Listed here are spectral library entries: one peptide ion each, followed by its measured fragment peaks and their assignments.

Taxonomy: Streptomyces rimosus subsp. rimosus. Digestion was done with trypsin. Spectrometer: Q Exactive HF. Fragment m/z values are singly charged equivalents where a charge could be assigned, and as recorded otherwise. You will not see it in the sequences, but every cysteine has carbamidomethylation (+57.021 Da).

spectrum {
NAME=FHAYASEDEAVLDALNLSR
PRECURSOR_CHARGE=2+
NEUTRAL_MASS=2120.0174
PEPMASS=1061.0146
ProductMz	rel. int.	assignment
2103.03	134
2086.03	112
1973.97	134	y18
1886.00	70
1836.90	852	y17
1818.88	56	y17-H2O
1765.86	592	y16
1643.86	333
1636.82	45
1602.80	509	y15
1531.76	575	y14
1444.73	144	y13
1436.71	171
1316.67	67
1315.68	136	y12
1220.55	97
1200.67	226	y11
1190.64	66
1159.62	51
1121.48	61
1092.52	54
1071.62	143	y10
1067.52	79
1031.56	52
1000.58	78	y9
997.51	45
967.50	86
932.49	83
901.51	206	y8
864.45	52
788.44	148	y7
673.40	379	y6
613.30	58
590.27	165	b5
519.23	126	b4
491.24	63	a4
489.28	42	y4
479.26	204
451.27	82
400.16	50
366.18	163
358.16	46
356.17	822	b3
348.17	131
338.16	47	b3-H2O
299.14	42
285.13	999	b2
273.12	44
268.11	193
257.14	157	a2
237.14	173
232.14	88
229.12	72	int. LD
228.13	47	int. LN
216.10	77
213.16	47	int. VL
212.12	42
209.14	134
209.10	59	int. HA
201.12	86	int. LS
191.09	69
175.12	227	y1
166.06	94
147.11	48
}
Confidence: 0.99